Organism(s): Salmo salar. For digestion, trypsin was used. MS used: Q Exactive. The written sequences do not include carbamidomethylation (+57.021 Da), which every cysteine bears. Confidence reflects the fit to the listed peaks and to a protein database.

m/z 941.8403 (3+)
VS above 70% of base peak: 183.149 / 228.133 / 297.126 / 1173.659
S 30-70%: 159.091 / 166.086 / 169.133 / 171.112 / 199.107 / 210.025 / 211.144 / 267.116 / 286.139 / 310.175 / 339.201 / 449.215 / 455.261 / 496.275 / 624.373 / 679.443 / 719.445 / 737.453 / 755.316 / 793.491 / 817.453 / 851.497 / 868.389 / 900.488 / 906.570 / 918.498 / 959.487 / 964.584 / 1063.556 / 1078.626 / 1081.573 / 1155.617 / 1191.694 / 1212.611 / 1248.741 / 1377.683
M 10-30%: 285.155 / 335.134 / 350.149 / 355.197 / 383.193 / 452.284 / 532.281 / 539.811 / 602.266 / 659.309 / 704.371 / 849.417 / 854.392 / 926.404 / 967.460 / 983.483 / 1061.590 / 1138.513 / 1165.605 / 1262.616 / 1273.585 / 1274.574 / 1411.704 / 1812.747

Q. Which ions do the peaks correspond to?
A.
297.126 y2
183.149 internal-PI-CO
228.133 internal-IN
1173.659 b22-H2O^2
211.144 internal-PI
166.086 y1
964.584 b9
1078.626 b10
171.112 b2
286.139 b3
496.275 b5
851.497 b8
339.201 internal-PIQ
199.107 internal-PT
1377.683 y11
455.261 internal-INLN
719.445 b7-H2O
737.453 b7
1155.617 y20-H2O^2
624.373 b6
704.371 internal-PIQIHD
383.193 b4
539.811 b10^2
1061.590 b10-NH3
926.404 y7
285.155 internal-NLG
355.197 a4
1262.616 y10-H2O
452.284 internal-PIQI

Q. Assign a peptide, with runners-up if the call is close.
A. IGDPIKINLNLGPTPIQIHDLTYMF - high, 99%